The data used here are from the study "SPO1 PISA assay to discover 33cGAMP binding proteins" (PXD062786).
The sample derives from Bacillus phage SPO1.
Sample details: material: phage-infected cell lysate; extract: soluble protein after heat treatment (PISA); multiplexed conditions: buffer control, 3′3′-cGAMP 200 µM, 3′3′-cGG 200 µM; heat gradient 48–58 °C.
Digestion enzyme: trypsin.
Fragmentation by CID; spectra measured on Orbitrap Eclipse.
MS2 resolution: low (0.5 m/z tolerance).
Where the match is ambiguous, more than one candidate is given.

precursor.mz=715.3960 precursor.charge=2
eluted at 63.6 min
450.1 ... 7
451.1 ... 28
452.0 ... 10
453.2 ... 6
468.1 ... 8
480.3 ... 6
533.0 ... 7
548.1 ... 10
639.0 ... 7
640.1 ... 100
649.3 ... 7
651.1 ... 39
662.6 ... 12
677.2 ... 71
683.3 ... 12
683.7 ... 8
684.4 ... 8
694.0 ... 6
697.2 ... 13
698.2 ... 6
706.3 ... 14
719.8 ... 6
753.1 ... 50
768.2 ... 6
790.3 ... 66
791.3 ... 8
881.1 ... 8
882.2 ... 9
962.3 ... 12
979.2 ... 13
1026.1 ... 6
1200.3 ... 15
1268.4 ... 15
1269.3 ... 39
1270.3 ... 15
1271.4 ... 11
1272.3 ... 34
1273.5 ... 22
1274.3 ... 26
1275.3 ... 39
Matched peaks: y1 +K[TMTpro] (451.1); y3 +PE (677.2); y4 +I (790.3); y6 +GD (962.3); b1 +[TMTpro]-M[Dioxidation] (468.1); b3 +GD (640.1); b4 +I (753.1); b6 +PE (979.2); precursor-H2O^2 (706.3); y1 iso1 (452.0); y4 iso1 (791.3)
Putative peptide: [TMTpro]-M[Dioxidation]GDIPEK[TMTpro], high
Formula: C49[13C]14H106N10[15N]4O20S | Monoisotopic mass: 1428.7780 Da | Precursor error: -0.4 ppm | Explained intensity: 48% | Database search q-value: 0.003 | Observed mass: 1428.777 Da